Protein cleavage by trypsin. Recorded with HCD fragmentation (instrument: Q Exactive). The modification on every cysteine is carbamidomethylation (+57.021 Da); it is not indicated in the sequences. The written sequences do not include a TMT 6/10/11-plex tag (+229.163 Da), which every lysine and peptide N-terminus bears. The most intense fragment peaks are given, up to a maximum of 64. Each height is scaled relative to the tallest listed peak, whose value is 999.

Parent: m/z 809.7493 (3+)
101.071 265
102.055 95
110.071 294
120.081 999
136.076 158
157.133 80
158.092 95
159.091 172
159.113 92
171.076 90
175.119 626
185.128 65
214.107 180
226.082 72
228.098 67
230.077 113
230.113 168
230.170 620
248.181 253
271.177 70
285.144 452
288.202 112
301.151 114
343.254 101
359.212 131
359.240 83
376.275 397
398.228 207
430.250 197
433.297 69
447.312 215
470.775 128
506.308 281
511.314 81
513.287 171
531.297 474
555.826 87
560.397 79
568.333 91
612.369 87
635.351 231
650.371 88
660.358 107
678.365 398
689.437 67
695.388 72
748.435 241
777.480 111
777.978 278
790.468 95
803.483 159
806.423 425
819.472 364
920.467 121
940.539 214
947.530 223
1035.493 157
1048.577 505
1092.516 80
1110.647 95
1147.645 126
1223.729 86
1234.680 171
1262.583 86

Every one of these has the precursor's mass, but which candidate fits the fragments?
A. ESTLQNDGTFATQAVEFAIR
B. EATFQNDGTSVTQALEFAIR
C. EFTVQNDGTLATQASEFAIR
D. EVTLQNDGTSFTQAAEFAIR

Choice B, EATFQNDGTSVTQALEFAIR. Per candidate, the matched b and y ions number 6 for A, 19 for B, 6 for C and 6 for D.

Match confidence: very strong, 99%
Identified fragments: imm(F) (120.081) | y1 (175.119) | tag ion (230.170) | y9 (1048.577) | b3 (531.297) | b5 (806.423) | b4 (678.365) | y7 (819.472) | y4 (506.308) | imm(Q) (101.071) | y6 (748.435) | y5 (635.351) | y8 (947.530) | b2 (430.250) | b3-H2O (513.287) | y11 (1234.680) | int TQ (230.113) | b7 (1035.493) | b1 (359.212) | y10 (1147.645) | b6 (920.467) | int TQA (301.151) | int ND (230.077) | y2 (288.202) | b4-H2O (660.358) | y1-NH3 (158.092) | imm(E) (102.055) | a4 (650.371) | b10-H2O (1262.583) | y3 (359.240) | b8 (1092.516) | int AL-CO (157.133) | y2-NH3 (271.177) | int AL (185.128)